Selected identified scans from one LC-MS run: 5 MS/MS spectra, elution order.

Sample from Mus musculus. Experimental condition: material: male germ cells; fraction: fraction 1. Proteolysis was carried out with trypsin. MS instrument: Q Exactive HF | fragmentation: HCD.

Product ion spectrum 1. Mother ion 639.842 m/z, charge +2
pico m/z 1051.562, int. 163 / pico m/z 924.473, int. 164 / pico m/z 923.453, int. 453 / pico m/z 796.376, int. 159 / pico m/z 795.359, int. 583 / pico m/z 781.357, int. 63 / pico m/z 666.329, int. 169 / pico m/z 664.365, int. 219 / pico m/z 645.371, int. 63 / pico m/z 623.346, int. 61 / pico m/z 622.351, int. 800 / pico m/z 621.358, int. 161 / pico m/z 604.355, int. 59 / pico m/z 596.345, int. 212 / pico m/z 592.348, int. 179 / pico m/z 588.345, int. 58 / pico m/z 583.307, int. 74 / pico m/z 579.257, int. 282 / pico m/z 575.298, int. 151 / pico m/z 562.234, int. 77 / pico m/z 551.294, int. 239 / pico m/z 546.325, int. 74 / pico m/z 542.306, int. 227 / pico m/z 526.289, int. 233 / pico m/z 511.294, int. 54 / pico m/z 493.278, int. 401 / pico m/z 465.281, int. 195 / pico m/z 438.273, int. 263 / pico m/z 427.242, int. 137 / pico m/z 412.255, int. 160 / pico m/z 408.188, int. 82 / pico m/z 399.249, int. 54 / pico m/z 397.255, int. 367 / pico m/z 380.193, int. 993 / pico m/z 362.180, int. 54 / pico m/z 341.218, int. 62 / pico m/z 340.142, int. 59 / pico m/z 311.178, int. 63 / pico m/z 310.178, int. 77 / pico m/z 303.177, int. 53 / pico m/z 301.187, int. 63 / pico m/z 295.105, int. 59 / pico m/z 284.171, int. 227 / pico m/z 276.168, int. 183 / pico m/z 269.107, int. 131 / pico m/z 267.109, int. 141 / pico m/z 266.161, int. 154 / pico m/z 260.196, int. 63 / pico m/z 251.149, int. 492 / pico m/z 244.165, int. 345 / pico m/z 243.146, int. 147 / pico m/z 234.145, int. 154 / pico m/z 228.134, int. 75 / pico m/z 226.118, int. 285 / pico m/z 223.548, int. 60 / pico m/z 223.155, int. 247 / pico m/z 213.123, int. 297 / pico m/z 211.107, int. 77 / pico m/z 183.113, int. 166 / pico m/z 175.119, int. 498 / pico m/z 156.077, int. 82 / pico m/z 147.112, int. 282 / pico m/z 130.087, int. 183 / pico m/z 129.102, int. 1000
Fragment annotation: 175.119 = y1; 551.294 = y4; 666.329 = y5; 795.359 = y6; 923.453 = y7; 1051.562 = y8; 526.289 = y8++; 583.307 = y9++; 228.134 = b2; 211.107 = b2-NH3; 596.345 = b5-NH3; 924.473 = b8-NH3
Candidate: LNKKEDNVYR (99%)
Mods: none | Intensity explained: 22% | Neutral mass: 1277.669 Da | Residues the ladder does not order: N7-Y9

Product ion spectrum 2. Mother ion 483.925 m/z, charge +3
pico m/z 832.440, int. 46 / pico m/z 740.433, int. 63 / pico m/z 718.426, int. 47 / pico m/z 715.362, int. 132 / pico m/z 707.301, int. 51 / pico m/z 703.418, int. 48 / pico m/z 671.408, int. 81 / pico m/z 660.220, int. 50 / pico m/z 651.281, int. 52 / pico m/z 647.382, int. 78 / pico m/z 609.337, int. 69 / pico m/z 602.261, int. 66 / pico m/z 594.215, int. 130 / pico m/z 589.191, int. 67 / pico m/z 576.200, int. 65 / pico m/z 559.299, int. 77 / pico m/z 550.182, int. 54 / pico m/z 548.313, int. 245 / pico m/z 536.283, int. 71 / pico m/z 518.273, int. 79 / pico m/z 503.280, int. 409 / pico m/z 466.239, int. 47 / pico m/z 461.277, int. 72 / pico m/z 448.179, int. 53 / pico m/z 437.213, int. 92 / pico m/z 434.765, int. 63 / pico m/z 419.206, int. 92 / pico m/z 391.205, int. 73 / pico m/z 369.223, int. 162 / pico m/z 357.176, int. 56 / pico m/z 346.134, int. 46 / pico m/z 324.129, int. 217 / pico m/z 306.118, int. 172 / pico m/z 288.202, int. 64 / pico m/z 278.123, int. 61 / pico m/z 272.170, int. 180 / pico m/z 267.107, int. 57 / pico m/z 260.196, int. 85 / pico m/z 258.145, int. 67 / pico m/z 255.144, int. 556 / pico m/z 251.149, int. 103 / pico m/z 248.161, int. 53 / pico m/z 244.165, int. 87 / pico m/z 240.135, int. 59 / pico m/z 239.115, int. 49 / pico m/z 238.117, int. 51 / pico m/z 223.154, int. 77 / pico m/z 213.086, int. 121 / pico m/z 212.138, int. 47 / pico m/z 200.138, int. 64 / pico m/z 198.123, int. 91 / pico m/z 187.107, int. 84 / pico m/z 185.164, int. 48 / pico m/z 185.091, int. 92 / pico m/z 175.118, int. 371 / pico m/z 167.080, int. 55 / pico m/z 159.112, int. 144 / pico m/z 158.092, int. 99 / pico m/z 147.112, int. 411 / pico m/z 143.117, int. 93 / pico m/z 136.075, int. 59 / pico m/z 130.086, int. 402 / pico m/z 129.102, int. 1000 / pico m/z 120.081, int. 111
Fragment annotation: 147.112 = y1; 248.161 = y2; 503.280 = y5; 715.362 = y7; 324.129 = b3; 437.213 = b4; 536.283 = b5; 129.102 = y1-H2O; 130.086 = y1-NH3; 306.118 = b3-H2O; 419.206 = b4-H2O; 518.273 = b5-H2O; 357.176 = internal-PSAT
Candidate: EGHLVAKPDPSATK (99%)
Mods: none | Intensity explained: 40% | Neutral mass: 1448.753 Da | Residues the ladder does not order: E1-H3, A6-K7, P8-D9, P10-A12

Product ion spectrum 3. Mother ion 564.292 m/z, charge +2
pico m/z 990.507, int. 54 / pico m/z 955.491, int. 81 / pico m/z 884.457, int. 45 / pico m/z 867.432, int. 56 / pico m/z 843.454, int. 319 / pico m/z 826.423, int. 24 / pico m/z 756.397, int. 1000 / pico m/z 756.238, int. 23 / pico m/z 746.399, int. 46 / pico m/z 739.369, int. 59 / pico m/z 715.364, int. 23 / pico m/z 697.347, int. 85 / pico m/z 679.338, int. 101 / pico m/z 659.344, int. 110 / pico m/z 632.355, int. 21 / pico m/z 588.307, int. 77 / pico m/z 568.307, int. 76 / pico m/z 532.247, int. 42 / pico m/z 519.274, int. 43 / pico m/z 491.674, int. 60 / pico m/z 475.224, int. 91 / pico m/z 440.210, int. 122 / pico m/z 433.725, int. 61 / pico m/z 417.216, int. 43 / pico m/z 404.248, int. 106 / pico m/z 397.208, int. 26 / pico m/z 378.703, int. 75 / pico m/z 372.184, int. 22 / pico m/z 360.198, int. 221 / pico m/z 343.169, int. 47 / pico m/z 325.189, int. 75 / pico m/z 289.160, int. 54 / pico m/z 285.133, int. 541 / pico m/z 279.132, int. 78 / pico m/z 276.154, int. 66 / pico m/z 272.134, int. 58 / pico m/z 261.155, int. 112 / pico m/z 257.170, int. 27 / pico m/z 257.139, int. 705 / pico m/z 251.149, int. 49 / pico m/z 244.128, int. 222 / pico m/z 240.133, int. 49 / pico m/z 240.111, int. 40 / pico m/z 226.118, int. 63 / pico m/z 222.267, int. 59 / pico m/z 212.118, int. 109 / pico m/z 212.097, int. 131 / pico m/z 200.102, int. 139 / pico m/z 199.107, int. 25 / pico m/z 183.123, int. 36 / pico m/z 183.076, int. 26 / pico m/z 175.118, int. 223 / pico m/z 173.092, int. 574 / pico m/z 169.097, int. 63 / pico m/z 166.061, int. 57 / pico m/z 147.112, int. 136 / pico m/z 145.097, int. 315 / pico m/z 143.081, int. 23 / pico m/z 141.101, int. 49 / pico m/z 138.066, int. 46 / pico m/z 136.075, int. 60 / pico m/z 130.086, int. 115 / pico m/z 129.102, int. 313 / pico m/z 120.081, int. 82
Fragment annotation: 175.118 = y1; 289.160 = y2; 360.198 = y3; 475.224 = y4; 588.307 = y5; 659.344 = y6; 756.397 = y7; 378.703 = y7++; 884.457 = y8; 955.491 = y9; 173.092 = b2; 244.128 = b3; 372.184 = b4; 272.134 = y2-NH3; 343.169 = y3-NH3; 739.369 = y7-NH3; 867.432 = y8-NH3; 433.725 = y8-H2O++; 226.118 = b3-H2O; 145.097 = a2; 141.101 = internal-PA-CO; 143.081 = internal-AA; 169.097 = internal-PA; 200.102 = internal-AQ; 397.208 = internal-PALD
Candidate: TAAQPALDANR (99%)
Mods: none | Intensity explained: 48% | Neutral mass: 1126.569 Da | Residues the ladder does not order: T1-A2

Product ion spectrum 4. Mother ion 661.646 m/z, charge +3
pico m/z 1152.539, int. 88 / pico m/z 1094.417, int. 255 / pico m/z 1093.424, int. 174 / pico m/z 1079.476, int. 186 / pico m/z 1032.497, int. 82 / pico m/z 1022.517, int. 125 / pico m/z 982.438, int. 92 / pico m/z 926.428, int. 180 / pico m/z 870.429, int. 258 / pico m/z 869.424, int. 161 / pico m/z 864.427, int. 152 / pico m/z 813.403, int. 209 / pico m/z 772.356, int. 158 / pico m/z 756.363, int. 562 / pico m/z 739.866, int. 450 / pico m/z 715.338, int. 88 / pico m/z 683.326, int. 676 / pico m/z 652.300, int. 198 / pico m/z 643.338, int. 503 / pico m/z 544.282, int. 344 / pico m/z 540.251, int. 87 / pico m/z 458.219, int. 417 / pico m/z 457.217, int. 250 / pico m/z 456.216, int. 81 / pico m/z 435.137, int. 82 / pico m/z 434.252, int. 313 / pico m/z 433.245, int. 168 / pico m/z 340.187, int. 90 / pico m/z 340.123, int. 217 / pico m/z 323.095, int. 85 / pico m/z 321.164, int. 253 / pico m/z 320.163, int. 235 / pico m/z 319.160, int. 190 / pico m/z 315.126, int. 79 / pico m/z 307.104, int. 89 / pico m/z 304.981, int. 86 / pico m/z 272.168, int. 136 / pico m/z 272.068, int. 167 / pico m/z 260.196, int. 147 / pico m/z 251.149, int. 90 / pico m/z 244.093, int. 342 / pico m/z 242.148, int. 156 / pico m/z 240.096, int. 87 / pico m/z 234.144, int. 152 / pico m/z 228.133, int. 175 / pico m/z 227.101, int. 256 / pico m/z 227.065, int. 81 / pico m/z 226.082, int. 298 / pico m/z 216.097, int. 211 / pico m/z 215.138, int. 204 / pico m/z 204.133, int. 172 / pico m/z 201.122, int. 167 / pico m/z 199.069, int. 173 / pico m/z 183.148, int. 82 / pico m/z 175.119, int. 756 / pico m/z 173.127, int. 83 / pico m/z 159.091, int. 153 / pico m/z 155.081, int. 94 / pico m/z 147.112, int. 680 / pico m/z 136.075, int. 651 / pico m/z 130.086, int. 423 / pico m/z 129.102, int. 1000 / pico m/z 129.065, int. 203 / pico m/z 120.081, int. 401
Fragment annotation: 175.119 = y1; 715.338 = y7; 772.356 = y8; 869.424 = y9; 926.428 = y10; 1152.539 = y12; 739.866 = y15++; 813.403 = y16++; 870.429 = y17++; 244.093 = b2; 683.326 = b13++; 226.082 = b2-H2O; 227.065 = b2-NH3; 340.123 = b3-H2O; 456.216 = b8-NH3++; 216.097 = a2; 315.126 = internal-GGEA; 120.081 = immonium F
Candidate: ENNFIGRPEGPGPGGEAER (99%)
Mods: none | Intensity explained: 31% | Neutral mass: 1981.916 Da | Residues the ladder does not order: E1-N2, I5-R7, P8-E9, G14-E18

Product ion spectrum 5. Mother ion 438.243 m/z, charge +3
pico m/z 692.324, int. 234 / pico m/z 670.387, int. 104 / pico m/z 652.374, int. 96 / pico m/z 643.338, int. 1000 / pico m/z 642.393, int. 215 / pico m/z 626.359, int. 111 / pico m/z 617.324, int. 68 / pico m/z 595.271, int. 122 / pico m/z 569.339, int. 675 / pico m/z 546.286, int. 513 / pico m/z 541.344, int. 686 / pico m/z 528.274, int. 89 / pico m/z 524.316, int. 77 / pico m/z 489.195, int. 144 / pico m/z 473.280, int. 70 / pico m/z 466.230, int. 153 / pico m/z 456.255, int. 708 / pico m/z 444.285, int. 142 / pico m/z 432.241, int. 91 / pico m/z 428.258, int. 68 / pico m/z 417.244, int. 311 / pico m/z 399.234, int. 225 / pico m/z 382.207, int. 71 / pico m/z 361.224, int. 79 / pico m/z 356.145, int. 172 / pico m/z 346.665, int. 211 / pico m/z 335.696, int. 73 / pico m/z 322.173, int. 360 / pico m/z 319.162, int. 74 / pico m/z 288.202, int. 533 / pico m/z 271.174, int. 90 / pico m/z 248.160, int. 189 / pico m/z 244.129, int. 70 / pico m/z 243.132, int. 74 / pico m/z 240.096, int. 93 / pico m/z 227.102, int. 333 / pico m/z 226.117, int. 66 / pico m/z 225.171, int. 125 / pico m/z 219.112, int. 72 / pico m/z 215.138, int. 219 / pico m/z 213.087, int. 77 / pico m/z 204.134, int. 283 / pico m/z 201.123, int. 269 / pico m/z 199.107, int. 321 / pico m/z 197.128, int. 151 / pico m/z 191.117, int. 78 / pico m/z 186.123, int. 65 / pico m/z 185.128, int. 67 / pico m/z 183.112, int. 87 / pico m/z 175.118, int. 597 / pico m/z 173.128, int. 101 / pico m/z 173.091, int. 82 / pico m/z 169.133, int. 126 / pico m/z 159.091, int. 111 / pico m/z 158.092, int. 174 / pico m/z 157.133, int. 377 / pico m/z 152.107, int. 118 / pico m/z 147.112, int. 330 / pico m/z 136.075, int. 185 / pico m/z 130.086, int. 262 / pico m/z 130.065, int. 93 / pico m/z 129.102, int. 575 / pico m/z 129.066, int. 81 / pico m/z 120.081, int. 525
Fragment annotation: 175.118 = y1; 288.202 = y2; 417.244 = y3; 546.286 = y4; 643.338 = y5; 322.173 = y5++; 399.234 = b3; 456.255 = b4; 569.339 = b5; 670.387 = b6; 335.696 = b6++; 158.092 = y1-NH3; 271.174 = y2-NH3; 528.274 = y4-H2O; 382.207 = b3-NH3; 191.117 = b3-H2O++; 652.374 = b6-H2O; 428.258 = a4; 541.344 = a5; 642.393 = a6; 432.241 = prec-H2O+++; 197.128 = internal-LT-H2O; 199.107 = internal-TP; 215.138 = internal-LT; 227.102 = internal-PE; 243.132 = internal-IE; 356.145 = internal-PEE
Candidate: RIEGLTPEEIR (99%)
Mods: none | Intensity explained: 58% | Neutral mass: 1311.707 Da | Residues the ladder does not order: R1-E3